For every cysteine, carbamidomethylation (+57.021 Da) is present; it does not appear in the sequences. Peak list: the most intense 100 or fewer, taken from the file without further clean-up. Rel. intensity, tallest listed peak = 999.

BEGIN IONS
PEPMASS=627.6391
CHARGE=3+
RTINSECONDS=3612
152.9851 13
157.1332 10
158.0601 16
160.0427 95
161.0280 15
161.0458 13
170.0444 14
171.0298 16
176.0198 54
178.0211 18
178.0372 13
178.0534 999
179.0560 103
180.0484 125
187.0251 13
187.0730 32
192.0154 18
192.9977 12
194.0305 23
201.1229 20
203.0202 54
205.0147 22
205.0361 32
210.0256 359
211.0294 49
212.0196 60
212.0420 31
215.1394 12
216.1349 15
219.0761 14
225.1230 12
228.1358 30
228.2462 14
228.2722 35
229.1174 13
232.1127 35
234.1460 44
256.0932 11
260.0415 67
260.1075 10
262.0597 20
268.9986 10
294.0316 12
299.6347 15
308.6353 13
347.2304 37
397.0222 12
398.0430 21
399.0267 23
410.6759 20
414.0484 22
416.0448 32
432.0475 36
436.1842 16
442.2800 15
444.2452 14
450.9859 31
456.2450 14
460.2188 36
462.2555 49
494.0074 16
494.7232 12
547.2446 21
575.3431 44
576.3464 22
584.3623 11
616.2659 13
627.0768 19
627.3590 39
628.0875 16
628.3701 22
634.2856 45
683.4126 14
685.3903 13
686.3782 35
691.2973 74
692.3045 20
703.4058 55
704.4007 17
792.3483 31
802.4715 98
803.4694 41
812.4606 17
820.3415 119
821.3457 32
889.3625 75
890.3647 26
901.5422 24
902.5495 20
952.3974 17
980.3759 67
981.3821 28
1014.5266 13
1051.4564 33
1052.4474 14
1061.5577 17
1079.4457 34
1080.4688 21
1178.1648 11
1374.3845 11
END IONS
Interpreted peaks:
m/z 820.34: b8
m/z 802.47: y7
m/z 691.30: b7
m/z 980.38: b9
m/z 703.41: y6
m/z 462.26: y4
m/z 634.29: b6
m/z 234.15: y2
m/z 575.34: y5
m/z 803.47: y7 13C
m/z 347.23: y3
m/z 460.22: b4
m/z 686.38: y6-NH3
m/z 1079.45: b10
m/z 1051.46: a10
m/z 821.35: b8 13C
m/z 792.35: a8
m/z 981.38: b9 13C
m/z 901.54: y8
m/z 576.35: y5 13C
m/z 547.24: b5
m/z 692.30: b7 13C
m/z 410.68: b8^2+
m/z 902.55: y8 13C
m/z 1061.56: y9
m/z 216.13: y2-H2O
m/z 444.25: y4-H2O
m/z 456.25: internal VQID
m/z 685.39: y6-H2O
m/z 308.64: b6-H2O^2+
m/z 616.27: b6-H2O
Leading candidate: RTSDSSGECVVQIDLSK
Match confidence: confident
PTMs: only the fixed ones | Explained intensity: 27% | Backbone bonds with an ion: 12 of 16 | Measured neutral mass: 1879.895 Da | Order not shown by the fragments: R1-D4, S16-K17

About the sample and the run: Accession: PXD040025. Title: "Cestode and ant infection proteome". The material is from Temnothorax nylanderi. Haemolymph in ammonium bicarbonate, reduced (DTT), alkylated (iodoacetamide), LysC/trypsin digested, C18 StageTip; nanoLC 50 cm C18, 90 min gradient, Orbitrap Exploris 480 Top20 DDA with HCD. The digesting enzyme was trypsin. Which fragmentation method? HCD.